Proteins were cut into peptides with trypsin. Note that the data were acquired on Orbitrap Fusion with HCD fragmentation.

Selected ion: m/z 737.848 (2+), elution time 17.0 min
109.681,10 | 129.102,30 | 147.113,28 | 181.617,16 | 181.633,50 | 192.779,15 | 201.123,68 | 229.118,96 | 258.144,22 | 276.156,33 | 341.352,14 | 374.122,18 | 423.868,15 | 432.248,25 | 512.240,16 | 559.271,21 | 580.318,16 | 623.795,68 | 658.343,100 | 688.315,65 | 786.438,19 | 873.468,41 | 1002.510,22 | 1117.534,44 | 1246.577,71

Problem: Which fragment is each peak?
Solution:
- y6, 658.343
- b2, 229.118
- y11, 1246.577
- a2, 201.123
- y11++, 623.795
- y12++, 688.315
- y10, 1117.534
- y8, 873.468
- y2, 276.156
- y1-H2O, 129.102
- y1, 147.113
- y4, 432.248
- y2-H2O, 258.144
- y9, 1002.510
- y10++, 559.271
- y7, 786.438
- internal EED, 374.122

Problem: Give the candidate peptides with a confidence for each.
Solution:
- VEEDESKPEGVEK - 99%